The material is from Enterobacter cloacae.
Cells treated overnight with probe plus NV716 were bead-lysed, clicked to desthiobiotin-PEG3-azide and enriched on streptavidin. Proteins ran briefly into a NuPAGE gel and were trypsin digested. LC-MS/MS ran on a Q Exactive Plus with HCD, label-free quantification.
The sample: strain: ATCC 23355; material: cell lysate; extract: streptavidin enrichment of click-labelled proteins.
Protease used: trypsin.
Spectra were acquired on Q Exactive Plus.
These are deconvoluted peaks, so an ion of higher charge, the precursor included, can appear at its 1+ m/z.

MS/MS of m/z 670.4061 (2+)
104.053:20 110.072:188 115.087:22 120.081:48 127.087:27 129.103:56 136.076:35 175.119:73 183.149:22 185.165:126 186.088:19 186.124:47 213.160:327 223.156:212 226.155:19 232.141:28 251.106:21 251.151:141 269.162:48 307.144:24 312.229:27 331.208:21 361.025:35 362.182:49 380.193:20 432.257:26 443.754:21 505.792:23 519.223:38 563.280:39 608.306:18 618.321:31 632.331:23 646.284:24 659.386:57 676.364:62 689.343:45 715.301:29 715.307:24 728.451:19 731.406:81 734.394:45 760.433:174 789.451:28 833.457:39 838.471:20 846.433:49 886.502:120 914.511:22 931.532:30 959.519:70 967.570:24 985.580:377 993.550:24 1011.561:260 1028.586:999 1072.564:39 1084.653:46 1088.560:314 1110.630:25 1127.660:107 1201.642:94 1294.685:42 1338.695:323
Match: VLVPK[+43.0058]TSQIVGR
Assignment confidence: 0.90
Modifications: carbamylation on K5
Formula: C59H106N18O17
Calculated mass: 1338.7983 Da
Precursor mass error: -0.5 ppm
Intensity explained: 43%
Cleavages seen: 8 of 11
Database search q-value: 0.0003
Measured neutral mass: 1338.798 Da
Assigned peaks: 175.119 is y1+ +R | 232.141 is y2+ +G | 331.208 is y3+ +V | 659.386 is y6+ +SQI | 760.433 is y7+ +T | 931.532 is y8+ +K[+43.0058] | 1028.586 is y9+ +P | 1127.660 is y10+ +V | 213.160 is b2+ +VL | 312.229 is b3+ +V | 914.511 is y8-NH3+ | 1011.561 is y9-NH3+ | 505.792 is y9-H2O++ | 1110.630 is y10-NH3+ | 185.165 is a2+ | 269.162 is int PK[+43.0058]